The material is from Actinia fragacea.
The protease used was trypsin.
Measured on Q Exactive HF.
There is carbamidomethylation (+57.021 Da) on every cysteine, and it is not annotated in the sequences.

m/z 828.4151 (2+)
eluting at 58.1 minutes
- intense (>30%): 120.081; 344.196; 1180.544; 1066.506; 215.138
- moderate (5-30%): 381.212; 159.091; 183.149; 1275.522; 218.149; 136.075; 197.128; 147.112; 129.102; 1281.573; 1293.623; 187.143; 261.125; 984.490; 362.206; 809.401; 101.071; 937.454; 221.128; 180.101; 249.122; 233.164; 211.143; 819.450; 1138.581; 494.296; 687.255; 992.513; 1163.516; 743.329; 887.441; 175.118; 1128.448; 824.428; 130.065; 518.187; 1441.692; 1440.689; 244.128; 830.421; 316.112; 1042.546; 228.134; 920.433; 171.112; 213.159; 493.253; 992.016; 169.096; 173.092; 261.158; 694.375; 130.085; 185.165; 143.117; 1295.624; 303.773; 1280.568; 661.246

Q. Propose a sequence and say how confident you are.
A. ITFLDEQDAEIYAK
ID confidence: 0.99

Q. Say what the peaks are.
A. 101.071 Q immonium; 120.081 F immonium; 129.102 y1-H2O; 130.085 y1-NH3; 136.075 Y immonium; 147.112 y1; 187.143 a2; 197.128 b2-H2O; 215.138 b2; 218.149 y2; 221.128 internal TF-CO; 233.164 internal FL-CO; 249.122 internal TF; 261.158 internal FL; 316.112 internal DAE; 344.196 b3-H2O; 362.206 b3; 381.212 y3; 494.296 y4; 694.375 y6; 809.401 y7; 920.433 y8-NH3; 937.454 y8; 1066.506 y9; 1163.516 y10-H2O

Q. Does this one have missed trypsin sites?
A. No missed cleavages.

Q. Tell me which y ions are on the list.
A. y1, y2, y3, y4, y6, y7, y8 and y9.

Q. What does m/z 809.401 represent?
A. You are looking at y7 at m/z 809.401, which corresponds to the last 7 residues (DAEIYAK), charge 1+.

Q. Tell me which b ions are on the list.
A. b2 and b3.